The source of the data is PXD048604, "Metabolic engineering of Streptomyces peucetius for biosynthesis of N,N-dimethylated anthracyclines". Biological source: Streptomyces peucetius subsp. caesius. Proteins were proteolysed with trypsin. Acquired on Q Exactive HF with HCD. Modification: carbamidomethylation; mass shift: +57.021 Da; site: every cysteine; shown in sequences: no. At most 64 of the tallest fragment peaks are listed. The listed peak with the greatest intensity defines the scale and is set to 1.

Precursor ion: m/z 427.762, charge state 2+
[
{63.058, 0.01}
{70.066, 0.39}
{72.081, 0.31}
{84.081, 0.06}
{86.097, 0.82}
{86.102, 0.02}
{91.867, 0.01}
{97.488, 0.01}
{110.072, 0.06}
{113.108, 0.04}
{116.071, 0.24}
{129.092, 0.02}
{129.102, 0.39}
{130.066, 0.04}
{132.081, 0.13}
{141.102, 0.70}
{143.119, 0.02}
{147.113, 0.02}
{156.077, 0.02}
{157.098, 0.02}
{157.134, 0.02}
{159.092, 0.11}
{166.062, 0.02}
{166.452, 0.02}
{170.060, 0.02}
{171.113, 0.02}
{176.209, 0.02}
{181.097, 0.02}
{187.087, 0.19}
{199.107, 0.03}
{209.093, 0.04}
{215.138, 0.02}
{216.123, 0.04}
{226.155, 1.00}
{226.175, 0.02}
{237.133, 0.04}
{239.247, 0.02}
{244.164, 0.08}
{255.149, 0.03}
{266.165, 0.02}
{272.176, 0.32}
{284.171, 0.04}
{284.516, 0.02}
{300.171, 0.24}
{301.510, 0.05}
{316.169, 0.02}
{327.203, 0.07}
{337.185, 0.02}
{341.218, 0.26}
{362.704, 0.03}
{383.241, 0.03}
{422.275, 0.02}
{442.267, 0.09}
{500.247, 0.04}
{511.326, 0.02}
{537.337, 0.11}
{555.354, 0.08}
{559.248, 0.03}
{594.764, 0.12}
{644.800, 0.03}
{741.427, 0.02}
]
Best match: LWLTPKP
Confidence: 99%
Chemical formula: C43H67N9O9 | Intensity explained: 59% | Protein match: SDR family NAD(P)-dependent oxidoreductase (OGH68_04265, A0ABY6I1P9) | Organism: Streptomyces peucetius | Observed mass: 853.509 Da
Matched peaks:
- 70.066: imm. P
- 84.081: imm. K-NH3
- 86.097: imm. L/I
- 116.071: y(1)
- 159.092: imm. W
- 171.113: int TP-CO
- 181.097: int TP-H2O
- 199.107: int TP
- 215.138: int LT
- 226.155: y(2)-H2O
- 244.164: y(2)
- 272.176: a(2)
- 300.171: b(2)
- 327.203: int TPK
- 341.218: y(3)
- 362.704: y(6)-NH3^2
- 442.267: y(4)
- 537.337: y(5)-H2O
- 555.354: y(5)
- 741.427: y(6)